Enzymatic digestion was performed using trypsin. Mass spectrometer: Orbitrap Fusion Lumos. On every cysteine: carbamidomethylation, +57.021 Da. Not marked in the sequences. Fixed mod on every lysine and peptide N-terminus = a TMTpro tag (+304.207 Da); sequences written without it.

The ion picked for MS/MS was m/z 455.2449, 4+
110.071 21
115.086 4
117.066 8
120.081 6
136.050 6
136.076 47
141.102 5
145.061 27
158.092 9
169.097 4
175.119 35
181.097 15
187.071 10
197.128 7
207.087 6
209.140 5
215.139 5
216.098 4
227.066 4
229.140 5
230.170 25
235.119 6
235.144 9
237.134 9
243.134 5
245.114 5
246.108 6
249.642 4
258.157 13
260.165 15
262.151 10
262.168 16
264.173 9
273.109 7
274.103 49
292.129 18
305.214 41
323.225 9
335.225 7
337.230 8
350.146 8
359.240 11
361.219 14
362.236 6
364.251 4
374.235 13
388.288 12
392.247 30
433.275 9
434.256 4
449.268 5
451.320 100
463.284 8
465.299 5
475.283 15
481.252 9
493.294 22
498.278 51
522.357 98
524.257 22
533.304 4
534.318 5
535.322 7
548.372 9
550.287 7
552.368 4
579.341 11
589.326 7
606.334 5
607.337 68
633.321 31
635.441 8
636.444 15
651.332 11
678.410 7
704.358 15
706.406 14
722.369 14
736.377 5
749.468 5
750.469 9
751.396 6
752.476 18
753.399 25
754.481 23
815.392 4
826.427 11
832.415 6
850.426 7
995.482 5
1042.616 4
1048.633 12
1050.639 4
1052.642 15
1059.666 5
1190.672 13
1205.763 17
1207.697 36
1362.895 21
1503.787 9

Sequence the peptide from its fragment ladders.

In neutral form, the 4+ precursor at m/z 455.2449 has a mass of 1816.950 Da.

y ladder (C-terminus first), start = water + proton (19.018):
y1 175.119: +156.101 = R
y2 262.151: +87.032 = S
y3 361.219: +99.068 = V
y4 498.278: +137.059 = H
y5 651.332: +153.054 = H(+15.99)
y6 722.369: +71.037 = A
y7 850.426: +128.057 = Q
Step from the last y ion to MH+: 967.53 = a stretch that the mass alone does not identify

b ions, from the N-terminus, starting at a proton (1.007):
b1 392.247: +391.240 = S with the terminal +304.21
b2 493.294: +101.047 = T
b3 607.337: +114.043 = N
b4 706.406: +99.069 = V

Across the two ladders, b 706.406 to the complement of y 850.426: 262.13 = tentatively V + Y, order unknown

Partial sequence: STNV(262.13 Da)QAH(ox)HVSR.

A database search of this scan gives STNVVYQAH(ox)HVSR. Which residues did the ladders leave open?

262.13 = VY (calculated 262.132)
Whole peptide: calculated 1816.950 Da, measured 1816.950.

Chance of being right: 90%
Annotation: 175.12 y1 | 262.15 y2 | 361.22 y3 | 498.28 y4 | 249.64 y4^2+ | 651.33 y5 | 722.37 y6 | 850.43 y7 | 392.25 b1 | 493.29 b2 | 607.34 b3 | 706.41 b4 | 158.09 y1-17 | 481.25 y4-17 | 633.32 y5-18 | 704.36 y6-18 | 832.42 y7-18 | 995.48 y8-18 | 475.28 b2-18 | 589.33 b3-18 | 364.25 a1 | 465.30 a2 | 579.34 a3 | 678.41 a4 | 110.07 imm. H | 136.08 imm. Y | 305.21 cleaved tag